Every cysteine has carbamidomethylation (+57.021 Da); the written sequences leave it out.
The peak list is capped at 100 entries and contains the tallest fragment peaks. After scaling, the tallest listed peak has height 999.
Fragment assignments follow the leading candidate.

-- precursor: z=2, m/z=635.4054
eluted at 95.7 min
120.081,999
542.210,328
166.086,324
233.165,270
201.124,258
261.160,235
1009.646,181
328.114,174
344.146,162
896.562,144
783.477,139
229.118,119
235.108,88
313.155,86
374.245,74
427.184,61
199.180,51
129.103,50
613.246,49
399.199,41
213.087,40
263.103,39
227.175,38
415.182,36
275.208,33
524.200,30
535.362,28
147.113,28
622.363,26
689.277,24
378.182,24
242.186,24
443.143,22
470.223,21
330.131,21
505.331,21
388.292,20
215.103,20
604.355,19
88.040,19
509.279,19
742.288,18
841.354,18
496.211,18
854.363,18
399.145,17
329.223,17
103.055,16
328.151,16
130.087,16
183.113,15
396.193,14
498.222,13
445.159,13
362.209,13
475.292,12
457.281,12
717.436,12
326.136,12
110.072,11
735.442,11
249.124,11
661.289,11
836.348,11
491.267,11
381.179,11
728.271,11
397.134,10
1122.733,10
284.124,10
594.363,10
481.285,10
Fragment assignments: [(120.08, "Imm-F"), (129.10, "y_1-H2O+"), (130.09, "y_1-NH3+"), (147.11, "y_1+"), (199.18, "internal-LL-CO"), (227.18, "internal-LL"), (233.17, "a_2+"), (242.19, "internal-LK"), (249.12, "internal-FT"), (261.16, "b_2+"), (275.21, "y_2+"), (362.21, "internal-LFT"), (374.25, "b_3+"), (378.18, "internal-FTF-H2O"), (388.29, "y_3+"), (396.19, "internal-FTF"), (475.29, "internal-LLFT"), (505.33, "y_8++"), (509.28, "internal-LFTF"), (535.36, "y_4+"), (717.44, "b_6-H2O+"), (735.44, "b_6+"), (783.48, "y_6+"), (896.56, "y_7+"), (1009.65, "y_8+"), (1122.73, "y_9+")]
Ranked matches:
1. FLLLFTFLKK, 99%
Modified residues: none
Calculated monoisotopic mass: 1268.7897 Da
Precursor error: +5.2 ppm
Explained intensity: 52%
Bonds covered: 8 of 9
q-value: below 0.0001
Protein: ATP-dependent RNA helicase DDX18 (DDX18, Q9NVP1)
Residues: 413-422
Species: Homo sapiens
Measured neutral mass: 1268.796 Da
Order taken from the database: F5-T6

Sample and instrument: Taxon: Homo sapiens. Recorded for this sample: material: anti-Flag immunoprecipitate from whole-cell lysate; extract: Flag affinity pull-down, SDS-PAGE gel bands. enzyme=trypsin. For these measurements the instrument was Q Exactive HF and fragmentation was done by HCD.